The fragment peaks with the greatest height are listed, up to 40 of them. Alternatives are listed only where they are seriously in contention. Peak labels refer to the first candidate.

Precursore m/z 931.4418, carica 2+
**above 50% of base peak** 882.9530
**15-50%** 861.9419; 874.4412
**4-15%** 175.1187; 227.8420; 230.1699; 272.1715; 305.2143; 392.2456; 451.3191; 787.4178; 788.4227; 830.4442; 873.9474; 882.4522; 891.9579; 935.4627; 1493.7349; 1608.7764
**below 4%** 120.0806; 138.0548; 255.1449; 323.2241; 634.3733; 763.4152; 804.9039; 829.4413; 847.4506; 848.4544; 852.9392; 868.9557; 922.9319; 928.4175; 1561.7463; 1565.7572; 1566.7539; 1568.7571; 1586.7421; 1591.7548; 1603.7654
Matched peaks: y1 +R = 175.12, y2 +P = 272.17, b1 +(tmtpro)-S = 392.25, b3 +IE = 634.37, b4 +E = 763.42, b6 +GD = 935.46, y2-17 = 255.14, y8-98 = 829.44, prec-98^2+ = 882.45, prec-17^2+ = 922.93, F immonium = 120.08, tag ion = 305.21
Top hit: (tmtpro)-SIEEGDGAFGRS(ph)PR
Estimated probability: 0.90
PTMs: a TMTpro tag on the N-terminus and phosphorylation on S12
Formula: C69[13C]7H122N21[15N]2O29P
Theoretical neutral mass: 1860.8692 Da
Precursor error: -0.1 ppm
Intensity explained: 20%
Bond coverage: 6 of 13
Protein match: GRB10-interacting GYF protein 1 (GIGYF1, O75420)

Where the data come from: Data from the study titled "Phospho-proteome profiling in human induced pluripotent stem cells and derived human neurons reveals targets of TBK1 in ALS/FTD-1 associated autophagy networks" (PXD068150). Organism of origin: Homo sapiens. Conditions of this sample: method: TMTpro 18-plex, Orbitrap HCD MS2. The proteins were cleaved with trypsin. The fragmentation method was HCD.